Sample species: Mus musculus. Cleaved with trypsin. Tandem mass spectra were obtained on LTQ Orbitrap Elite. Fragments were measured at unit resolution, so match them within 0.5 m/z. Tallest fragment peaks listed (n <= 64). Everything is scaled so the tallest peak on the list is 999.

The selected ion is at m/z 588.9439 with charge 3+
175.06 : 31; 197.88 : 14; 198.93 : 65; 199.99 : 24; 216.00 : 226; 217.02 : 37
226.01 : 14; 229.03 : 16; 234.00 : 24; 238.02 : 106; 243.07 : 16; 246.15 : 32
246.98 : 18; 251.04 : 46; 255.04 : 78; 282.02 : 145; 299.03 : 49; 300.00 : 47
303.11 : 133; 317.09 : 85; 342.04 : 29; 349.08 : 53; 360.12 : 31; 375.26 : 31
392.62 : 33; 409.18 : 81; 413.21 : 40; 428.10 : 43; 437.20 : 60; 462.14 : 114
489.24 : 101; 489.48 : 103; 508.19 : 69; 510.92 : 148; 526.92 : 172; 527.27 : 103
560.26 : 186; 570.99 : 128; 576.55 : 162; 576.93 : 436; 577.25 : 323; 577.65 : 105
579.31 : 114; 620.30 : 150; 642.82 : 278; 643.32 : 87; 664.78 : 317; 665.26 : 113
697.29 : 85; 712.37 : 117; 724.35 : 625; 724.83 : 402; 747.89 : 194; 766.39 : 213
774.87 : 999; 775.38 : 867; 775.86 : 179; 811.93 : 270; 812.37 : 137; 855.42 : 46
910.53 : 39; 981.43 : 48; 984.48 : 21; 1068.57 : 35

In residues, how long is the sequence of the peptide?
The peptide has 15 residues.

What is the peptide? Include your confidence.
1) GELHAC(+57.02)IEASHQEQR, probability 0.90

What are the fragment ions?
175.06: y(1), 303.11: y(2), 560.26: y(4), 697.29: y(5), 349.08: y(5)++, 392.62: y(6)++, 855.42: y(7), 428.10: y(7)++, 984.48: y(8), 664.78: y(11)++, 489.48: y(12)+++, 527.27: y(13)+++, 437.20: b(4), 508.19: b(5), 910.53: b(8), 981.43: b(9), 1068.57: b(10), 766.39: y(6)-H2O, 620.30: y(10)-H2O++, 724.35: y(12)-H2O++, 282.02: b(3)-H2O, 409.18: a(4)

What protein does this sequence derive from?
Nuclear mitotic apparatus protein 1 (Numa1, E9Q7G0), residues 647 to 661.

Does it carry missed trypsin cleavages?
Zero missed sites.